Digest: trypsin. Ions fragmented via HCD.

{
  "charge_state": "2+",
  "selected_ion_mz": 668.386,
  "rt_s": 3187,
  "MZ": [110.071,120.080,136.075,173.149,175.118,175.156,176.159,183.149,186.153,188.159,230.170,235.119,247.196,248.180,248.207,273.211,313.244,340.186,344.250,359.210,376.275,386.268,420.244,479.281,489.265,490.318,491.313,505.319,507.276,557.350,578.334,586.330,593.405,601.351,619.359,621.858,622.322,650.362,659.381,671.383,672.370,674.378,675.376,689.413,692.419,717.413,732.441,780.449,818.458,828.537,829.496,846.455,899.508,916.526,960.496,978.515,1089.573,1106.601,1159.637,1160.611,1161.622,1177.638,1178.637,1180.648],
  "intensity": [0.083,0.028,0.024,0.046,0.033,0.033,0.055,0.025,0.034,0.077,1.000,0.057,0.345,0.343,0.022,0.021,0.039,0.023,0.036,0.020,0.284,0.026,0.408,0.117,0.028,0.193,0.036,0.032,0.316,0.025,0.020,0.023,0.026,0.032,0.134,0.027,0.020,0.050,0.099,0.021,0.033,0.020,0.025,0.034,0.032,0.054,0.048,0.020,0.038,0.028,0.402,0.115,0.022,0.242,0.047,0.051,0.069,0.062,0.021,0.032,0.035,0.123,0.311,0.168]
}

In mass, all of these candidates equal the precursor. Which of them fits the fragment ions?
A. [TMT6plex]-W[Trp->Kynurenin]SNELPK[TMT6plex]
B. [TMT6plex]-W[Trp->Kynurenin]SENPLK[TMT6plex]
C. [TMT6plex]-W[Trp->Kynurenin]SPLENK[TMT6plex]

Answer: C ([TMT6plex]-W[Trp->Kynurenin]SPLENK[TMT6plex]). Per candidate, the matched b and y ions number 6 for A, 6 for B and 11 for C.

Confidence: fairly high, 90%
Matched peaks:
intact tag 230.170
internal PLE 340.186
y1 376.275
b1 420.244
a2 479.281
b2-H2O 489.265
y2 490.318
b2 507.276
y3-H2O 601.351
y3 619.359
p-H2O++ 659.381
a4 689.413
b4 717.413
y4 732.441
a5 818.458
y5 829.496
b5 846.455
y6-NH3 899.508
y6 916.526
b6 960.496